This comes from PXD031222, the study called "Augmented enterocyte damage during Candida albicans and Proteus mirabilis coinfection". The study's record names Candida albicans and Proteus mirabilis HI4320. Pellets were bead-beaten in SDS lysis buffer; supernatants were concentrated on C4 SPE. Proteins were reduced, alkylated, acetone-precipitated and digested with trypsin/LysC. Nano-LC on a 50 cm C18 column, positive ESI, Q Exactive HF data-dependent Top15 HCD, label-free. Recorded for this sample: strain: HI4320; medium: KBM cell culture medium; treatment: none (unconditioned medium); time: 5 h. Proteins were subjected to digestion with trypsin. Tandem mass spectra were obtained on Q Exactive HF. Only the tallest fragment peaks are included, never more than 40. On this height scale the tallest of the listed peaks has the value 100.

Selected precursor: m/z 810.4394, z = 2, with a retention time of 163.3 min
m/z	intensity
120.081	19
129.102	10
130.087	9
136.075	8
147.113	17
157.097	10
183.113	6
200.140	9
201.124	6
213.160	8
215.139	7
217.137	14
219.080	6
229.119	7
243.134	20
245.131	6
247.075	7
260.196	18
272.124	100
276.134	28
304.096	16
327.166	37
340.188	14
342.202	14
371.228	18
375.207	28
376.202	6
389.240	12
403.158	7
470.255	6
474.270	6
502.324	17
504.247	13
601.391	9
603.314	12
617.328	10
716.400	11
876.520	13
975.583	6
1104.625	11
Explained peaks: 272.124 [b3], 276.134 [internal-FQ], 243.134 [internal-IE], 120.081 [Imm-F], 260.196 [y2], 371.228 [y3-H2O], 502.324 [y4], 147.113 [y1], 304.096 [internal-GDM], 342.202 [internal-IEV], 217.137 [internal-MI-CO], 876.520 [y7], 504.247 [internal-EVFQ], 389.240 [y3], 1104.625 [y9], 157.097 [b2], 129.102 [a2], 130.087 [y1-NH3], 601.391 [y5], 213.160 [internal-VI], 403.158 [b4], 247.075 [internal-DM], 229.119 [internal-EV], 215.139 [internal-IE-CO], 245.131 [internal-MI], 219.080 [internal-DM-CO], 201.124 [internal-EV-CO], 975.583 [y8], 474.270 [internal-VFQV]
Leading candidate: VGDMIEVFQVIEIK (very high, 99%)
Modifications: none
Monoisotopic mass: 1618.8640 Da
Precursor mass error: +0.1 ppm
Bond coverage: 11 of 13
Species: Proteus mirabilis
Observed mass: 1618.864 Da
Residues whose order the peaks leave open: V1-G2, F8-Q9